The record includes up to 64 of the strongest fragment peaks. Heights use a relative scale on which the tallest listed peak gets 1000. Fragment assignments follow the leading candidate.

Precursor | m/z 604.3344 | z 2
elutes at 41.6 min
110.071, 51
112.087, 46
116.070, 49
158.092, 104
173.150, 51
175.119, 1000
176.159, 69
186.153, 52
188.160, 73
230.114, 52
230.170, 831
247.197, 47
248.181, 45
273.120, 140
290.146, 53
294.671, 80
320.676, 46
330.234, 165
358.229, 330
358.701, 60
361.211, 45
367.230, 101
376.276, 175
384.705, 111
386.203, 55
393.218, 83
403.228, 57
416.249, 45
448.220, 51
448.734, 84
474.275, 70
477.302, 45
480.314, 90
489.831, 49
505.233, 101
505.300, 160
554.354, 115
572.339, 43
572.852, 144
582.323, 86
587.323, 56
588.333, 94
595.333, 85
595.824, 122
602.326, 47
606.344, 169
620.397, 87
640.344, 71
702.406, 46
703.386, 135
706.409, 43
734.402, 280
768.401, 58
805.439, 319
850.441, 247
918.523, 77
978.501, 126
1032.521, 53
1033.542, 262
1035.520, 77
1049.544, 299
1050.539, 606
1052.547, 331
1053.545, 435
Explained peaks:
175.119  y1 +R
290.146  y2 +D
403.228  y3 +L
602.326  y5 +QA
850.441  y7 +FT
358.229  b1 +(+229.16)-Q
505.300  b2 +F
606.344  b3 +T
734.402  b4 +Q
805.439  b5 +A
918.523  b6 +L
1033.542  b7 +D
158.092  y1-NH3
273.120  y2-NH3
386.203  y3-NH3
588.333  b3-H2O
330.234  a1
477.302  a2
706.409  a4
595.333  precursor-H2O++
595.824  precursor-NH3++
230.114  int. TQ
448.220  int. FTQA
112.087  imm. R-NH3
230.170  cleaved tag
Best match: (+229.16)-QFTQALDR, 0.99
PTMs: a TMT 6/10/11-plex tag on the N-terminus
Calculated monoisotopic mass: 1206.6560 Da
Precursor error: -1.4 ppm
Intensity explained: 53%
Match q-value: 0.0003

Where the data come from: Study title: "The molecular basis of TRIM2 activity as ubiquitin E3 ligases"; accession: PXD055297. The study covers Homo sapiens and Mus musculus. Conditions of this sample: method: TMT isobaric labelling, high pH reversed-phase fractionation, nanoLC-MS/MS DDA; fraction: fraction 10. Peptides were produced with trypsin as the protease. Fragmentation: HCD.